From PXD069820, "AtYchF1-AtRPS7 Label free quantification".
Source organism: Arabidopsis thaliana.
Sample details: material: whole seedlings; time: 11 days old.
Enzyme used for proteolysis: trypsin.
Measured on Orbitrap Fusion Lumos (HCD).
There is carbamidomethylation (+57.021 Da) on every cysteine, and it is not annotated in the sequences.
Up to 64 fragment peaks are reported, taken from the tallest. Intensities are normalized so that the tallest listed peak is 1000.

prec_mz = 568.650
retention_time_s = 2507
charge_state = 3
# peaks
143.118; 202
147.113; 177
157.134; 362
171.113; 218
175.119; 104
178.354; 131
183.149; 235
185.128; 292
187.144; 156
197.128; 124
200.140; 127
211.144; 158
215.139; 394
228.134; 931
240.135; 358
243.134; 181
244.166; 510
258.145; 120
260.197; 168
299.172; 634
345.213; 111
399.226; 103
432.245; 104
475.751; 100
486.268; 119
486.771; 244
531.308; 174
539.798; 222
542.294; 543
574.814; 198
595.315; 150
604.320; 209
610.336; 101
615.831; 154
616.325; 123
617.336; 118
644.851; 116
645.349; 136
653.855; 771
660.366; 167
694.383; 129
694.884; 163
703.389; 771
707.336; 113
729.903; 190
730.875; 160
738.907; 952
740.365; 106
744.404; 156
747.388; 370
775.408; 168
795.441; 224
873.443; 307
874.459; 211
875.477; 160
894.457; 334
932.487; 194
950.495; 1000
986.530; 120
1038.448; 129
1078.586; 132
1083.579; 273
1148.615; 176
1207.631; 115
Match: [+43.0058]-ALAVVEKPIEEHTPK
Estimated confidence: 65%
Fragment ions: 143.118: internal-AV-CO, 147.113: y1, 157.134: internal-LA-CO, 171.113: internal-AV, 183.149: internal-PI-CO, 185.128: internal-LA, 200.140: a2, 211.144: internal-PI, 215.139: internal-IE-CO, 228.134: b2, 240.135: internal-EK-H2O, 243.134: internal-IE, 244.166: y2, 258.145: internal-EK, 299.172: b3, 345.213: y3, 399.226: internal-AVVE, 475.751: y8++, 539.798: y9++, 595.315: y10-H2O++, 604.320: y10++, 644.851: y11-H2O++, 645.349: y11-H2O++ M+1, 653.855: y11++, 694.383: y12-H2O++, 694.884: y12-H2O++ M+1, 703.389: y12++, 707.336: internal-PIEEHT, 729.903: y13-H2O++, 738.907: y13++, 740.365: y6, 795.441: y14++, 932.487: y8-H2O, 950.495: y8, 1078.586: y9, 1207.631: y10